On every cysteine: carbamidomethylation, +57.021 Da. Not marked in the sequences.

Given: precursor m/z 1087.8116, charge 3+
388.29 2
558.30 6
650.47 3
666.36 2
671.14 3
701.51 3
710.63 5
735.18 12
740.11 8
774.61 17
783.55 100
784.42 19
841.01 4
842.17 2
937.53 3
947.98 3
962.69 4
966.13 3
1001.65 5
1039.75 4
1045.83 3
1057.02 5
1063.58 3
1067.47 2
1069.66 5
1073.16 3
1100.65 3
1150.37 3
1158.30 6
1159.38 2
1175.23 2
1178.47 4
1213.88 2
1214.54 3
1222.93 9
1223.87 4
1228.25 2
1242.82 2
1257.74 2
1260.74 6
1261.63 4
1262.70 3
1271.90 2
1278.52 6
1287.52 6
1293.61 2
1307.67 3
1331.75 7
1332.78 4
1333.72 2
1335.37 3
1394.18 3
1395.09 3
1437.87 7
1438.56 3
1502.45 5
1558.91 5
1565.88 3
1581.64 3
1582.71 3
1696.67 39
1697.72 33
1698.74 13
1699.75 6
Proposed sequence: EYE[-18.0106]ATLEECCAKDDPHACYSTVFDKLK [low, 40%]; else E[-18.0106]YEATLEECCAKDDPHACYSTVFDKLK [low, 40%]; else EYEAT[-18.0106]LEECCAKDDPHACYSTVFDKLK [very low, 10%]
Source protein: Albumin (ALB, P02769); Position in protein: 375-401; Taxon: Bos taurus
What each peak is, taking the likeliest candidate:
mz,ion
783.55,y13^2+
1696.67,b14
1697.72,b14 M+1
774.61,y13-H2O^2+
735.18,y12^2+
1222.93,y20^2+
1437.87,b24^2+
1331.75,y11
558.30,b5-H2O
1158.30,y19^2+
1260.74,y10
962.69,y16^2+
841.01,y14^2+
1261.63,y10 M+1
1332.78,y11 M+1
1581.64,b13
1100.65,y9
1565.88,y13
966.13,b16^2+
1582.71,b13 M+1
650.47,y5
1394.18,y23^2+
937.53,y8
388.29,y3

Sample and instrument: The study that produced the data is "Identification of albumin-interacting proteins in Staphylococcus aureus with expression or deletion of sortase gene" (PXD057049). Species sampled: Staphylococcus aureus. Enzyme: trypsin. Instrument: LTQ Orbitrap Elite, CID. Fragment masses are of low resolution, good to about 0.5 m/z.